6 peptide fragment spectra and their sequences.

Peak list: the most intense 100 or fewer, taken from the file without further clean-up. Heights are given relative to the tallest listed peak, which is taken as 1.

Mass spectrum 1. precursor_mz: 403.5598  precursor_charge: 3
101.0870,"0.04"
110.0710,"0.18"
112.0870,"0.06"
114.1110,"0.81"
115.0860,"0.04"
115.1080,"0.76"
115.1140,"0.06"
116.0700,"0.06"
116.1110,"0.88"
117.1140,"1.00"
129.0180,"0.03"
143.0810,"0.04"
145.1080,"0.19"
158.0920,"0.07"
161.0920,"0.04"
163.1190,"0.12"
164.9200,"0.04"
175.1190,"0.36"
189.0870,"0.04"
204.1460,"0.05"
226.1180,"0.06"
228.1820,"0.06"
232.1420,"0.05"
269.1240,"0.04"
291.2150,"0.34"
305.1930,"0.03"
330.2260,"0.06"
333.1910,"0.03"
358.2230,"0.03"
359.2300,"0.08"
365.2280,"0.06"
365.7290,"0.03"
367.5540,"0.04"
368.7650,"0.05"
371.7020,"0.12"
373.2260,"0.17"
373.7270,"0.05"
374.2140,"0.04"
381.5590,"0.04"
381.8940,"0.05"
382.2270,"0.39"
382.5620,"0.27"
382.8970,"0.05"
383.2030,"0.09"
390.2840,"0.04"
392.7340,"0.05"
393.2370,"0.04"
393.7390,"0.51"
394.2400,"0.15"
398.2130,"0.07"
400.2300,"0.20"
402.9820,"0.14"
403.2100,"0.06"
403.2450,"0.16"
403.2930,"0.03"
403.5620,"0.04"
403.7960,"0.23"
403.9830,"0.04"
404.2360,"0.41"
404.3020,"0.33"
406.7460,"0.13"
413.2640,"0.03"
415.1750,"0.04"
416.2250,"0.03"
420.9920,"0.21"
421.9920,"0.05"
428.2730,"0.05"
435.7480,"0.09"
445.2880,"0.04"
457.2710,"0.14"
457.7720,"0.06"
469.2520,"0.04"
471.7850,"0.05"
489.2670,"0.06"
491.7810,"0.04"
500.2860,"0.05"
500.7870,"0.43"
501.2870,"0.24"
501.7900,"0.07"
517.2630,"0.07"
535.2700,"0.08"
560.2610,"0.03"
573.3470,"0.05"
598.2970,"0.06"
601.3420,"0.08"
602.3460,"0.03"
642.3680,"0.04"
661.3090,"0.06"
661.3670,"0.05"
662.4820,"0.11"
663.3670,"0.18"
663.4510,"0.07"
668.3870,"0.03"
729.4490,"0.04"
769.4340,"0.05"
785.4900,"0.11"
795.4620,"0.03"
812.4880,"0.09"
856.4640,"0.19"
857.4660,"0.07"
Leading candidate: (itraq4)-STM(ox)GK(itraq4)PQR
Match probability: 0.99
Calculated monoisotopic mass: 1207.6587 Da
Bond coverage: 5 of 7
Protein: Large ribosomal subunit protein uL1 (Rpl10a, P53026)
Residues: 208-215
Species: Mus musculus
Ion assignments:
imm(R-NH3) 112.0870
reporter ion 114.1110
reporter ion 115.1080
reporter ion 115.1140
reporter ion 116.1110
reporter ion 117.1140
intact tag 145.1080
y(1)-NH3 158.0920
y(1) 175.1190
a(1) 204.1460
b(1) 232.1420
a(2) 305.1930
b(2) 333.1910
y(5)++ 365.2280
y(5)++ iso1 365.7290
precursor-CH4SO+++ 382.2270
precursor-CH4SO+++ iso1 382.5620
precursor-CH4SO+++ iso2 382.8970
y(3)-NH3 383.2030
y(3) 400.2300
precursor+++ 403.5620
b(3)-CH4SO 416.2250
y(7)-CH4SO++ 457.2710
y(7)-CH4SO++ iso1 457.7720
y(7)++ 489.2670
y(5) 729.4490
y(6)-CH4SO 812.4880

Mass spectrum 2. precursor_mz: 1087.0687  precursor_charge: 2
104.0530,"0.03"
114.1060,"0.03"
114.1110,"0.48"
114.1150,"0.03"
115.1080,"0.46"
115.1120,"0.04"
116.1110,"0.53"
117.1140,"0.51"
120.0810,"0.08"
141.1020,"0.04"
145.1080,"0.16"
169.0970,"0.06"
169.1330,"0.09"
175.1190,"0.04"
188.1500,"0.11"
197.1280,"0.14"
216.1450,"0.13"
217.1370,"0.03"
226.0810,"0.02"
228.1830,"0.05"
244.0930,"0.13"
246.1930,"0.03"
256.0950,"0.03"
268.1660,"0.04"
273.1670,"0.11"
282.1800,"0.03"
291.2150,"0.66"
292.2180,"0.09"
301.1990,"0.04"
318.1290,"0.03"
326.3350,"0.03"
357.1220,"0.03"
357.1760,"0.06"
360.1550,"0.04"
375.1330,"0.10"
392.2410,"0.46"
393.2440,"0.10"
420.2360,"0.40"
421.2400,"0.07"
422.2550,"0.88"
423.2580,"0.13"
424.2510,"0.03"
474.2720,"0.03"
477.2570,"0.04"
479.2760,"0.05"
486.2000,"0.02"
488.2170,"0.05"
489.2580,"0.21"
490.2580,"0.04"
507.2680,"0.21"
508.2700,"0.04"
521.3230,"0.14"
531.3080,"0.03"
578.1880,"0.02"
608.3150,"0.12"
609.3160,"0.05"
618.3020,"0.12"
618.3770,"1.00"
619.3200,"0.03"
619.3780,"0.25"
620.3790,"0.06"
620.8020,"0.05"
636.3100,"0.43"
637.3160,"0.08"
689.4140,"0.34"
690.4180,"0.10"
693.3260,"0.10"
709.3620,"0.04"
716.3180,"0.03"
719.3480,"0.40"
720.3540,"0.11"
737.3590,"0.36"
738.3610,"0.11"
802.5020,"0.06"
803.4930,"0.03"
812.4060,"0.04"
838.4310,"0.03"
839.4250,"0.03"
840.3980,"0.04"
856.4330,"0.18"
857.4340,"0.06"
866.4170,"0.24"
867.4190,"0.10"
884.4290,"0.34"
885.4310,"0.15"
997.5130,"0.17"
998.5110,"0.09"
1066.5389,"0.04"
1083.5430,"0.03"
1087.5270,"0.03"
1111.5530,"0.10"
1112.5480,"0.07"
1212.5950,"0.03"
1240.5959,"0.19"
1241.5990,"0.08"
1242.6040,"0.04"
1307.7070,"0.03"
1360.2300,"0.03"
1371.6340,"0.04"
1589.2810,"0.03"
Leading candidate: (itraq4)-AGFSETFLNEMIAPVMK(itraq4)
Match probability: 0.99
Calculated monoisotopic mass: 2172.1203 Da
Bond coverage: 16 of 16
Protein: Prenylcysteine oxidase 1 (Pcyox1, Q9CQF9)
Residues: 206-222
Species: Mus musculus
Ion assignments:
imm(M) 104.0530
reporter ion 114.1060
reporter ion 114.1110
reporter ion 114.1150
reporter ion 115.1080
reporter ion 115.1120
reporter ion 116.1110
reporter ion 117.1140
imm(F) 120.0810
int. AP-CO 141.1020
intact tag 145.1080
int. AP 169.0970
int. PV-CO 169.1330
a(1) 188.1500
int. PV 197.1280
b(1) 216.1450
int. NE-H2O 226.0810
int. NE 244.0930
int. APV 268.1660
b(2) 273.1670
int. IAP 282.1800
y(1) 291.2150
y(1) iso1 292.2180
int. SET 318.1290
int. NEM-H2O 357.1220
int. LNE 357.1760
int. NEM 375.1330
a(3) 392.2410
a(3) iso1 393.2440
b(3) 420.2360
b(3) iso1 421.2400
y(2) 422.2550
y(2) iso1 423.2580
a(4) 479.2760
int. LNEM 488.2170
b(4)-H2O 489.2580
b(4)-H2O iso1 490.2580
b(4) 507.2680
b(4) iso1 508.2700
y(3) 521.3230
a(5) 608.3150
a(5) iso1 609.3160
b(5)-H2O 618.3020
y(4) 618.3770
y(4) iso1 619.3780
y(4) iso2 620.3790
b(5) 636.3100
b(5) iso1 637.3160
y(5) 689.4140
y(5) iso1 690.4180
a(6) 709.3620
b(6)-H2O 719.3480
b(6)-H2O iso1 720.3540
b(6) 737.3590
b(6) iso1 738.3610
y(6) 802.5020
a(7) 856.4330
a(7) iso1 857.4340
b(7)-H2O 866.4170
b(7)-H2O iso1 867.4190
b(7) 884.4290
b(7) iso1 885.4310
b(8) 997.5130
b(8) iso1 998.5110
b(9) 1111.5530
b(9) iso1 1112.5480
a(10) 1212.5950
b(10) 1240.5959
b(10) iso1 1241.5990
b(10) iso2 1242.6040
b(11) 1371.6340

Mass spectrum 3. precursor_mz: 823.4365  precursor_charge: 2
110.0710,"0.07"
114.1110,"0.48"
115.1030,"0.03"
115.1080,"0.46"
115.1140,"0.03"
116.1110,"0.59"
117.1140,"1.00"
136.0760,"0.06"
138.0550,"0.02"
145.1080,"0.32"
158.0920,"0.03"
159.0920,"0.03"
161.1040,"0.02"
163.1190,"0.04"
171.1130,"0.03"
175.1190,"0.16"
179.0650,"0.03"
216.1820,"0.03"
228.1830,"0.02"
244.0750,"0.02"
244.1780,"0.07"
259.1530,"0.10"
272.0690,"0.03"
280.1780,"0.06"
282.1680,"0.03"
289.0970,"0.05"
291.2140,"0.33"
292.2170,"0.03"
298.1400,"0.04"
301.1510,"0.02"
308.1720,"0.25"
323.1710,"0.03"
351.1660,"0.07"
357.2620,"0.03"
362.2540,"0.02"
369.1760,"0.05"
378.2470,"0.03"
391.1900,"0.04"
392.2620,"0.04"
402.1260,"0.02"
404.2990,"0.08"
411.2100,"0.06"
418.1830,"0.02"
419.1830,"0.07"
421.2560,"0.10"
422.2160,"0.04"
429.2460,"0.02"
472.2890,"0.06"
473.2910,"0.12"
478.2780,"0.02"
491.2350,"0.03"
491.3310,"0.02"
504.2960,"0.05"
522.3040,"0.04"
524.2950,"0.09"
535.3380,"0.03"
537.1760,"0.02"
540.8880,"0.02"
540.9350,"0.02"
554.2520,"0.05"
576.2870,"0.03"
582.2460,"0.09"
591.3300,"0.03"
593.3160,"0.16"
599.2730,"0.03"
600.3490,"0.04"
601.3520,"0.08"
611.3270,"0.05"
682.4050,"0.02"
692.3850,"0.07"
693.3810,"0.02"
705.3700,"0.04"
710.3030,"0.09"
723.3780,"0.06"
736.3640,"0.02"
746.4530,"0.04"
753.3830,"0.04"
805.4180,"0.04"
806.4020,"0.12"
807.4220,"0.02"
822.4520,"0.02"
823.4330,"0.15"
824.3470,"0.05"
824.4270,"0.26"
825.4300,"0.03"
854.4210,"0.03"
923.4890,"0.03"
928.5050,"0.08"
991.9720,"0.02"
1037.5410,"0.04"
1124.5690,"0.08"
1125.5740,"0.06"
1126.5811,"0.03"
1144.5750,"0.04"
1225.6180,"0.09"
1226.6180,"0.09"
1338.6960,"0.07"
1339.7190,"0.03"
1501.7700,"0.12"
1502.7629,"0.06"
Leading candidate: (itraq4)-YLTSNVAYGSTGIR
Match probability: 0.99
Calculated monoisotopic mass: 1644.8593 Da
Bond coverage: 7 of 13
Ion assignments:
reporter ion 114.1110
reporter ion 115.1030
reporter ion 115.1080
reporter ion 115.1140
reporter ion 116.1110
reporter ion 117.1140
imm(Y) 136.0760
intact tag 145.1080
y(1)-NH3 158.0920
y(1) 175.1190
a(1) 280.1780
int. SNV 301.1510
b(1) 308.1720
b(2) 421.2560
y(4)-NH3 429.2460
b(3)-H2O 504.2960
b(3) 522.3040
b(4)-H2O 591.3300
b(5)-H2O 705.3700
b(5) 723.3780
y(7)-NH3 736.3640
y(7) 753.3830
b(6)-NH3 805.4180
precursor++ 823.4330
y(9) 923.4890
y(10) 1037.5410
y(11) 1124.5690
y(11) iso1 1125.5740
y(11) iso2 1126.5811
y(12) 1225.6180
y(12) iso1 1226.6180
y(13) 1338.6960

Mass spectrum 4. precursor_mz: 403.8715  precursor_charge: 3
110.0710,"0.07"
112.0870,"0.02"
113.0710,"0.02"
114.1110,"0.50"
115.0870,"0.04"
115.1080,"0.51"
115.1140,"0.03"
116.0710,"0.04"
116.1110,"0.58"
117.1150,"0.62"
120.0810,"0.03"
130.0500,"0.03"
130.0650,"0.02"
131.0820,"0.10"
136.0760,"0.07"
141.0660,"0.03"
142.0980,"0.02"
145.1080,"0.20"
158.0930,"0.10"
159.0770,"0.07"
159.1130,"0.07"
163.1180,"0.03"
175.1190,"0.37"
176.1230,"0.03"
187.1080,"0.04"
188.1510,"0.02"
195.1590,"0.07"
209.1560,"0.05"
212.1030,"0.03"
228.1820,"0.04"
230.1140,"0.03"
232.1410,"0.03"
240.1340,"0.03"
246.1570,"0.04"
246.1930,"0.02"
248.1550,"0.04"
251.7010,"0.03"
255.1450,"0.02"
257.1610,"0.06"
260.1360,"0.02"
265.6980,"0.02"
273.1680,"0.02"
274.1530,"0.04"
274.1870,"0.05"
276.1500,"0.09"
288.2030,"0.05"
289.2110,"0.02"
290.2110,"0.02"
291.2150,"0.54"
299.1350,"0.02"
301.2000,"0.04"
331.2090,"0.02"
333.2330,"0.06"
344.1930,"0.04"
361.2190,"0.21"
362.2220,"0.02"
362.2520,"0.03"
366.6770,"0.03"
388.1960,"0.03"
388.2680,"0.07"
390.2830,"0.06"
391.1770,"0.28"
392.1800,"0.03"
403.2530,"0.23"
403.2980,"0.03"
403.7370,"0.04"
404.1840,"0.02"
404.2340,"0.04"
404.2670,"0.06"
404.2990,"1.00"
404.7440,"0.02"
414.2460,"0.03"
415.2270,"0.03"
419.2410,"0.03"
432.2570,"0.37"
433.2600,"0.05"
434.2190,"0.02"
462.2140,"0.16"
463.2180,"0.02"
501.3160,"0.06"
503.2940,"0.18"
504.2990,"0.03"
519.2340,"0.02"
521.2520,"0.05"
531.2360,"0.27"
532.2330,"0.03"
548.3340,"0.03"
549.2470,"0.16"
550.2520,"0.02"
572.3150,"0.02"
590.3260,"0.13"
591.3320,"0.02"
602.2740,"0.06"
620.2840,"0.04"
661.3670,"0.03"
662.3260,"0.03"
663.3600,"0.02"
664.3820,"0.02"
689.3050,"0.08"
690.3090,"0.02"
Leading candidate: (itraq4)-MDASASAASVR
Match probability: 0.99
Calculated monoisotopic mass: 1208.5941 Da
Bond coverage: 10 of 10
Protein: Aflatoxin B1 aldehyde reductase member 2 (Akr7a2, Q8CG76)
Residues: 59-69
Species: Mus musculus
Ion assignments:
imm(R-NH3) 112.0870
reporter ion 114.1110
reporter ion 115.1080
reporter ion 115.1140
reporter ion 116.1110
reporter ion 117.1150
int. AS-CO 131.0820
int. AS-H2O 141.0660
intact tag 145.1080
y(1)-NH3 158.0930
int. AS 159.0770
int. SV-CO 159.1130
y(1) 175.1190
y(1) iso1 176.1230
int. SV 187.1080
int. ASA-H2O 212.1030
int. ASA 230.1140
a(1) 248.1550
y(2)-NH3 257.1610
y(2) 274.1870
b(1) 276.1500
y(3)-NH3 344.1930
y(3) 361.2190
y(3) iso1 362.2220
b(2) 391.1770
b(2) iso1 392.1800
y(4)-H2O 414.2460
y(4)-NH3 415.2270
y(4) 432.2570
y(4) iso1 433.2600
a(3) 434.2190
b(3) 462.2140
b(3) iso1 463.2180
y(5) 503.2940
y(5) iso1 504.2990
a(4) 521.2520
b(4)-H2O 531.2360
b(4) 549.2470
b(4) iso1 550.2520
y(6)-H2O 572.3150
y(6) 590.3260
y(6) iso1 591.3320
b(5)-H2O 602.2740
b(5) 620.2840
y(7) 661.3670
b(6)-H2O 689.3050
b(6)-H2O iso1 690.3090

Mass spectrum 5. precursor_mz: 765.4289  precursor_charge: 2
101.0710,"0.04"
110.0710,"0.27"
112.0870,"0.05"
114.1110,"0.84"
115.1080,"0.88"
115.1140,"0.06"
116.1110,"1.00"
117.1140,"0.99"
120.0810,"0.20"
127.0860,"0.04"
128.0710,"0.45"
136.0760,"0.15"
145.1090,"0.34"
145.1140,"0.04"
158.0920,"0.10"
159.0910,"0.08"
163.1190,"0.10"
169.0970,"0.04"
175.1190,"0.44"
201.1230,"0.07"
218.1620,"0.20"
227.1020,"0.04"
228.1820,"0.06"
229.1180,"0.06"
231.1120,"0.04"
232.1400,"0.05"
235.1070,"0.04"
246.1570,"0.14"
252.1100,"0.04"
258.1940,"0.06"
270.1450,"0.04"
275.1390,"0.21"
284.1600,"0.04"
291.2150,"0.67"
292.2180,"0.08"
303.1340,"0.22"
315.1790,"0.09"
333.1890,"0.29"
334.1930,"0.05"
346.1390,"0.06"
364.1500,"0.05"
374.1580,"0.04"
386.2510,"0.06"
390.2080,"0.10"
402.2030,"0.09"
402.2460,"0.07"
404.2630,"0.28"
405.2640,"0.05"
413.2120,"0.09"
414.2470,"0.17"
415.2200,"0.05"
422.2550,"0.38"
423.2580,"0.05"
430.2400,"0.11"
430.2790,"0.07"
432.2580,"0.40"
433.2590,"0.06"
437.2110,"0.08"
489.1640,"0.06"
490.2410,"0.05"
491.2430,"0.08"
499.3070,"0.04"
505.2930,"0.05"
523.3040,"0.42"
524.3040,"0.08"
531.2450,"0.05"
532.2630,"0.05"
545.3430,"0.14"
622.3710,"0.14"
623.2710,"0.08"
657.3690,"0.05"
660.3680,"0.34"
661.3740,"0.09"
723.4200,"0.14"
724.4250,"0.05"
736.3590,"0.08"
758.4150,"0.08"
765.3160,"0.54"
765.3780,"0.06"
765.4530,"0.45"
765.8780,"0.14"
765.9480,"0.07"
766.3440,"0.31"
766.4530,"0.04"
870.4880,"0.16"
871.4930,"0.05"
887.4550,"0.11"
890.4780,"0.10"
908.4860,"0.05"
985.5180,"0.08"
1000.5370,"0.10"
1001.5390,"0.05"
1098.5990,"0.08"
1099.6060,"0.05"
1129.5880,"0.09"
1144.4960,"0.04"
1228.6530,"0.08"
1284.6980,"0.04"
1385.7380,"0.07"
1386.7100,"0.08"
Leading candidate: (itraq4)-TSVIDFTVTMK(itraq4)
Match probability: 0.99
Calculated monoisotopic mass: 1528.8415 Da
Bond coverage: 10 of 10
Protein: Dynein axonemal heavy chain 8 (Dnah8, Q91XQ0)
Residues: 3817-3827
Species: Mus musculus
Ion assignments:
reporter ion 114.1110
reporter ion 115.1080
reporter ion 115.1140
reporter ion 116.1110
reporter ion 117.1140
imm(F) 120.0810
intact tag 145.1090
int. TV 201.1230
a(1) 218.1620
int. ID 229.1180
b(1) 246.1570
y(1) 291.2150
y(1) iso1 292.2180
b(2)-H2O 315.1790
b(2) 333.1890
b(2) iso1 334.1930
int. DFT-H2O 346.1390
int. DFT 364.1500
a(3) 404.2630
a(3) iso1 405.2640
b(3)-H2O 414.2470
int. SVID 415.2200
y(2) 422.2550
y(2) iso1 423.2580
b(3) 432.2580
b(3) iso1 433.2590
y(3)-H2O 505.2930
y(3) 523.3040
y(3) iso1 524.3040
b(4) 545.3430
y(4) 622.3710
b(5) 660.3680
b(5) iso1 661.3740
y(5) 723.4200
y(5) iso1 724.4250
y(6) 870.4880
y(6) iso1 871.4930
b(7)-H2O 890.4780
b(7) 908.4860
y(7) 985.5180
y(8) 1098.5990
y(8) iso1 1099.6060
y(10) 1284.6980

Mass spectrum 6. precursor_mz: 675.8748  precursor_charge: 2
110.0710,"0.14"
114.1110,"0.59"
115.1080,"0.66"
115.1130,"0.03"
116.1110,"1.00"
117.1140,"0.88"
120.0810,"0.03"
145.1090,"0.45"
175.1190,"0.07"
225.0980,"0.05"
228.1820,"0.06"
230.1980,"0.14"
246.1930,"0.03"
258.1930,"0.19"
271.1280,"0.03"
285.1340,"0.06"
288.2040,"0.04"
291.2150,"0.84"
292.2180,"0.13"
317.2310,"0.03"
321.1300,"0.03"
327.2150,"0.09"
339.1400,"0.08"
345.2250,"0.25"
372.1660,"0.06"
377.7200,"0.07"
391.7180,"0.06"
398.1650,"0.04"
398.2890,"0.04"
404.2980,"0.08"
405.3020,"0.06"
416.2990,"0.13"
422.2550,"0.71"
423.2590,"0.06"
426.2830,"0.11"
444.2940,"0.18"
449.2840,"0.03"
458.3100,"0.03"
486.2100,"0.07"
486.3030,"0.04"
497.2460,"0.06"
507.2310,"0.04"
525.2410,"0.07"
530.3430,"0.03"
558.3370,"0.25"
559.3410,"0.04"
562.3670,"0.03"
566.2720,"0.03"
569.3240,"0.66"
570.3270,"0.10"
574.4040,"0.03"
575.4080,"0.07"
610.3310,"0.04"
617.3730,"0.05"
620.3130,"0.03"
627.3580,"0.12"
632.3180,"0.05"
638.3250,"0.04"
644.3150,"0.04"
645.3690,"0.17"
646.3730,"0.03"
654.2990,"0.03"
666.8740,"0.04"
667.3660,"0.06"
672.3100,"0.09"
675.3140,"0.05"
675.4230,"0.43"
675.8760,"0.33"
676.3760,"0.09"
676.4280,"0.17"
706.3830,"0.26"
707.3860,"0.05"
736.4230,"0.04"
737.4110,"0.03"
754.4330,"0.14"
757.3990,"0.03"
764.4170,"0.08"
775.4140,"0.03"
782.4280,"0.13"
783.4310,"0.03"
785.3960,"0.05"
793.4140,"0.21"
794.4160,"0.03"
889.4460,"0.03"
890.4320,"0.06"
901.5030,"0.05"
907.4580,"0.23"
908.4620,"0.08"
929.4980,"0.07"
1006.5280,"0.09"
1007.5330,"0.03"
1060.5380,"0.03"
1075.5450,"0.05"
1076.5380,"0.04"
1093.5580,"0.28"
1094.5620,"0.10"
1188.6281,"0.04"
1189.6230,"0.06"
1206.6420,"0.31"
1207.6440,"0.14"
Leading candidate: (itraq4)-LSVNSHFMK(itraq4)
Match probability: 0.99
Calculated monoisotopic mass: 1349.7369 Da
Bond coverage: 8 of 8
Protein: Acyl carrier protein, mitochondrial (Ndufab1, Q9CR21)
Residues: 98-106
Species: Mus musculus
Ion assignments:
imm(H) 110.0710
reporter ion 114.1110
reporter ion 115.1080
reporter ion 115.1130
reporter ion 116.1110
reporter ion 117.1140
imm(F) 120.0810
intact tag 145.1090
int. SH 225.0980
a(1) 230.1980
b(1) 258.1930
int. HF 285.1340
y(1) 291.2150
y(1) iso1 292.2180
a(2) 317.2310
int. NSH-H2O 321.1300
b(2)-H2O 327.2150
int. NSH 339.1400
b(2) 345.2250
int. SHF 372.1660
b(6)++ 391.7180
a(3) 416.2990
y(2) 422.2550
y(2) iso1 423.2590
b(3)-H2O 426.2830
b(3) 444.2940
int. NSHF 486.2100
a(4) 530.3430
b(4) 558.3370
b(4) iso1 559.3410
y(3) 569.3240
y(3) iso1 570.3270
a(5) 617.3730
b(5)-H2O 627.3580
b(5) 645.3690
b(5) iso1 646.3730
precursor-H2O++ 666.8740
precursor-NH3++ 667.3660
precursor++ 675.8760
precursor++ iso1 676.3760
y(4) 706.3830
y(4) iso1 707.3860
a(6) 754.4330
b(6)-H2O 764.4170
b(6) 782.4280
b(6) iso1 783.4310
y(5) 793.4140
y(5) iso1 794.4160
y(6)-H2O 889.4460
y(6)-NH3 890.4320
a(7) 901.5030
y(6) 907.4580
y(6) iso1 908.4620
b(7) 929.4980
y(7) 1006.5280
y(7) iso1 1007.5330
b(8) 1060.5380
y(8)-H2O 1075.5450
y(8) 1093.5580
y(8) iso1 1094.5620

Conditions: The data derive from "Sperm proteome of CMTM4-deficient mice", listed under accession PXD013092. Sampled organism(s): Mus musculus. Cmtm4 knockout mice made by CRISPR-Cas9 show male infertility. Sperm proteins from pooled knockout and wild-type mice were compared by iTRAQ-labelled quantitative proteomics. Conditions of this sample: material: sperm; itraq mix: Cmtm4 knockout and wild type. The digest was prepared with trypsin. Instrument | Q Exactive.